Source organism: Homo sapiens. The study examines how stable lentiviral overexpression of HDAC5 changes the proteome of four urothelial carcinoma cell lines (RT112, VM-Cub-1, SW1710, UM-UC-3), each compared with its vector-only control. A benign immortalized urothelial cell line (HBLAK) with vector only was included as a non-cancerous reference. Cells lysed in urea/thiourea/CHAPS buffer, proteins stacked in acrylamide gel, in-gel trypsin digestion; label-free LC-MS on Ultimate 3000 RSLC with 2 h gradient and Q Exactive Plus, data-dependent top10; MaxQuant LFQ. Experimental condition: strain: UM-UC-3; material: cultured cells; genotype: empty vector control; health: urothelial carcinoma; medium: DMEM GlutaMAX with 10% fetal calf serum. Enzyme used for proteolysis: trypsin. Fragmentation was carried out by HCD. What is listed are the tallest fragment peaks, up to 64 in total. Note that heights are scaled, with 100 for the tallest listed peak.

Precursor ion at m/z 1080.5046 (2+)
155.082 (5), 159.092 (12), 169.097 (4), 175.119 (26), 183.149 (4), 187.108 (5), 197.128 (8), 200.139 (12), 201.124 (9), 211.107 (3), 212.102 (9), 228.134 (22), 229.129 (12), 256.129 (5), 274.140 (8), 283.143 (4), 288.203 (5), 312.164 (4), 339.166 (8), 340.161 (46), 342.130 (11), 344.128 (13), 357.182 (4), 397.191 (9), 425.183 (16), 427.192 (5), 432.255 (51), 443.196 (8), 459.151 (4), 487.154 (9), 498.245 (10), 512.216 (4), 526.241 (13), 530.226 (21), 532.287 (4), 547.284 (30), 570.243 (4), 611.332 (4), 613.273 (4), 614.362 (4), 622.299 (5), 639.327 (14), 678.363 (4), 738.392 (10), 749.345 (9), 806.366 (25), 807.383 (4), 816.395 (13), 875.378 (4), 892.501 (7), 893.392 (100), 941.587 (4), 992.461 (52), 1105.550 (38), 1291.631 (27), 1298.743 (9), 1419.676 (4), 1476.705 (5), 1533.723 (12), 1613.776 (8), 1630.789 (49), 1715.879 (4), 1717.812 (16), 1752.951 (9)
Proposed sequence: C(pyrocam)LSVSPGGQWLVSGSDDGSLR, likely, 70%; else anything else, unlikely, 30%
What each peak is:
175.119  y_1
288.203  y_2
432.255  y_4
547.284  y_5
749.345  y_7
806.366  y_8
893.392  y_9
992.461  y_10
1105.550  y_11
1291.631  y_12
1419.676  y_13
1476.705  y_14
1533.723  y_15
1630.789  y_16
1717.812  y_17
344.128  b_3
443.196  b_4
530.226  b_5
875.378  y_9-H2O
1613.776  y_16-NH3
807.383  y_16-NH3^2
425.183  b_4-H2O
512.216  b_5-H2O
155.082  PG internal
169.097  SV-H2O internal
187.108  SV internal
201.124  LS internal
212.102  PGG internal
256.129  SVS-H2O internal
274.140  SVS internal
340.161  PGGQ internal
526.241  PGGQW internal
639.327  PGGQWL internal
159.092  W immonium